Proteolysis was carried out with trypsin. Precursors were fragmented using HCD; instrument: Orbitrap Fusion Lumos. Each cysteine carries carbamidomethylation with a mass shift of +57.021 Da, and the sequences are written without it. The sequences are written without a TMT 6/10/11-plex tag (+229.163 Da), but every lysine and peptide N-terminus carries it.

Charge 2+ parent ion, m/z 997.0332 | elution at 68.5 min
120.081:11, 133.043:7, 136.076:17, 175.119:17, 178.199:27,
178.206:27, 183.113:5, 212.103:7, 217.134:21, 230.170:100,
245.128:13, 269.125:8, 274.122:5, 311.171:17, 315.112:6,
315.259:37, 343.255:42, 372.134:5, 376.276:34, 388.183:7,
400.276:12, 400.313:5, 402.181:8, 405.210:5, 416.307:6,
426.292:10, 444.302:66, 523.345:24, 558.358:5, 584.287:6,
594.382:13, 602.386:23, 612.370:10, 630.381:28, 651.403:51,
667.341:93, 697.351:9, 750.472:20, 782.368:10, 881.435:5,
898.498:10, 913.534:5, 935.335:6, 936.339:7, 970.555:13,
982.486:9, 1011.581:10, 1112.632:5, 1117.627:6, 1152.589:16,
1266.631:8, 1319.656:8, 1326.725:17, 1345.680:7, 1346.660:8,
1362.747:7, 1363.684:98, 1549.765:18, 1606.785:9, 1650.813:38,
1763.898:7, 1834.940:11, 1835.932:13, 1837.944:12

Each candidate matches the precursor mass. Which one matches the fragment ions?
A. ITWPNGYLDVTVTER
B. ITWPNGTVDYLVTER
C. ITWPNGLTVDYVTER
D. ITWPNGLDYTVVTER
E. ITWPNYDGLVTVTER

Answer: C

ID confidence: secure
Marked peaks: y1 175.119, y3 405.210, y5 667.341, y6 782.368, y7 881.435, y8 982.486, y10 1152.589, y11 1266.631, y12 1363.684, y13 1549.765, y14 1650.813, b1 343.255, b2 444.302, b3 630.381, b6 898.498, b7 1011.581, b8 1112.632, b10 1326.725, y3-NH3 388.183, y12-H2O 1345.680, y12-NH3 1346.660, b2-H2O 426.292, b3-H2O 612.370, a1 315.259, a2 416.307, a3 602.386, int. PN 212.103, int. PNG 269.125, Y immonium 136.076, whole tag 230.170